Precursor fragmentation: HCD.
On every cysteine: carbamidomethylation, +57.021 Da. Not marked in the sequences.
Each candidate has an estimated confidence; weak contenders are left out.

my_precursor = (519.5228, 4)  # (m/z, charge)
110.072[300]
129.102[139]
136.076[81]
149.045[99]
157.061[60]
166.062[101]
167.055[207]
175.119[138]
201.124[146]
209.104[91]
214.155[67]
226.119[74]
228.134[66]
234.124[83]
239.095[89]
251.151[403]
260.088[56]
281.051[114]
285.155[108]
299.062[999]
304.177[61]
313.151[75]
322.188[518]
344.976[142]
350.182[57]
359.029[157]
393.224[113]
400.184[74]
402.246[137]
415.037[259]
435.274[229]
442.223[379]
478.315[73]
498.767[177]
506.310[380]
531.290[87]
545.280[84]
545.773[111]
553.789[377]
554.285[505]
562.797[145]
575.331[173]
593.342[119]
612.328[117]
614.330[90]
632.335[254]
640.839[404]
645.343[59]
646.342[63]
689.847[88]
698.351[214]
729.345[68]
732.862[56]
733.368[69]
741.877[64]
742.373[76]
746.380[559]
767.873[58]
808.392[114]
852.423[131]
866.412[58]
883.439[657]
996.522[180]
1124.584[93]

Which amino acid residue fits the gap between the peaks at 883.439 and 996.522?
Gap 113.083: leucine or isoleucine (L/I), residue mass 113.084.

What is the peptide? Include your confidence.
LHALASSDGVQIHNTENIR (confidence 0.99)

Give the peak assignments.
110.072 -> imm. H; 175.119 -> y1; 209.104 -> int HA; 228.134 -> int VQ; 251.151 -> b2; 260.088 -> int SDG; 285.155 -> int GVQ; 304.177 -> b3-H2O; 322.188 -> b3; 393.224 -> int HALA; 400.184 -> int DGVQ; 402.246 -> y3; 435.274 -> b4; 442.223 -> y7(2+); 478.315 -> a5; 498.767 -> y8(2+); 506.310 -> b5; 531.290 -> y4; 553.789 -> y9-H2O(2+); 554.285 -> y9-NH3(2+); 562.797 -> y9(2+); 575.331 -> b6-H2O; 593.342 -> b6; 612.328 -> y10(2+); 614.330 -> y5-H2O; 632.335 -> y5; 640.839 -> y11(2+); 689.847 -> y12-NH3(2+); 698.351 -> y12(2+); 732.862 -> y13-H2O(2+); 733.368 -> y13-H2O(2+) 13C; 741.877 -> y13(2+); 742.373 -> y13(2+) 13C; 746.380 -> y6; 852.423 -> b9; 866.412 -> y7-NH3; 883.439 -> y7; 996.522 -> y8; 1124.584 -> y9

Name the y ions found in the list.
y1, y3, y4, y5, y6, y7, y8, y9, y10, y11, y12 and y13.

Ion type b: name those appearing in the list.
b2, b3, b4, b5, b6 and b9.

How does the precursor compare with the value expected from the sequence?
m/z calculated: 519.5212. Resulting error: +3.1 ppm.